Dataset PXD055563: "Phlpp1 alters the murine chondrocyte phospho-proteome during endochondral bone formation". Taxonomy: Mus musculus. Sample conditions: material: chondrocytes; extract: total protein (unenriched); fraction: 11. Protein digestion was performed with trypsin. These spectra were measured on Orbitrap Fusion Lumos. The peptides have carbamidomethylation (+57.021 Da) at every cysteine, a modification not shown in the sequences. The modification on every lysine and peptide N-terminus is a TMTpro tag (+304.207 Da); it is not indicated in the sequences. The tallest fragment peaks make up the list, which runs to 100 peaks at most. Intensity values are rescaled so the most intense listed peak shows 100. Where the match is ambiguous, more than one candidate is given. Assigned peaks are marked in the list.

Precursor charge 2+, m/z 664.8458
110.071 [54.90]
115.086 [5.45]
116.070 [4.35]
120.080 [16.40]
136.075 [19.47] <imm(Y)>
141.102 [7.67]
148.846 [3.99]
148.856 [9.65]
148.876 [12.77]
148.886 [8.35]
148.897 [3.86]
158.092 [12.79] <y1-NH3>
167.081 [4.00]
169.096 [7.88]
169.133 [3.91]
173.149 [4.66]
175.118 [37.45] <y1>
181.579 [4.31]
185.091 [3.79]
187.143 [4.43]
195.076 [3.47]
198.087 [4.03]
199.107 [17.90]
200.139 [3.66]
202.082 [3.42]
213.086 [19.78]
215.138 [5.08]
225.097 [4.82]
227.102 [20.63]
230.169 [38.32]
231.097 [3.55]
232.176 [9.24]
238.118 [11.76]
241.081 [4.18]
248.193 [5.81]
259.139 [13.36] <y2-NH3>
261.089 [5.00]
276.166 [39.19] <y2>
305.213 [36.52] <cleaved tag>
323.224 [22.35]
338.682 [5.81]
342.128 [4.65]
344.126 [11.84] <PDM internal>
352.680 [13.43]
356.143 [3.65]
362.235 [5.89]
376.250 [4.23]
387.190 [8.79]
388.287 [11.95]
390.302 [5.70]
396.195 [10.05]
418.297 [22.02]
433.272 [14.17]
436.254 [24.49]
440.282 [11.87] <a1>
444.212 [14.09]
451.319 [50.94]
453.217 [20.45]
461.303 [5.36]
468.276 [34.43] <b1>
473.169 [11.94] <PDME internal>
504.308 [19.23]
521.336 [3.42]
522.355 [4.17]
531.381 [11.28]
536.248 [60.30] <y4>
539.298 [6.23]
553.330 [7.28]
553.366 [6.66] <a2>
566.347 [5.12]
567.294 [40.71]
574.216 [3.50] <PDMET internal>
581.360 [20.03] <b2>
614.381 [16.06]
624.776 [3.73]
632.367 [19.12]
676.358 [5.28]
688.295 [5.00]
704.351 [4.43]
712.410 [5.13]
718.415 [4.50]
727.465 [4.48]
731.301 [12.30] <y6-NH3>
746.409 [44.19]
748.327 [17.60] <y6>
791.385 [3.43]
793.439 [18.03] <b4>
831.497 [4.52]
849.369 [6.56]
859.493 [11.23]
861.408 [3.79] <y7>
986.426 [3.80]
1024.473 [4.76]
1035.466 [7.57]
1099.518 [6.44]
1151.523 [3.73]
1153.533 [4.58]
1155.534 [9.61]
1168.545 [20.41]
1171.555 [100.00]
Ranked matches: {"YIPDMETR": "fairly high"}
Formula: C52[13C]7H94N12[15N]2O18S | Explained intensity: 28% | Backbone bonds with an ion: 5 of 7 | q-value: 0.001 | Protein: Eukaryotic translation initiation factor 2-alpha kinase 3 (Eif2ak3, Q9Z2B5) | Organism: Mus musculus | Observed mass: 1327.677 Da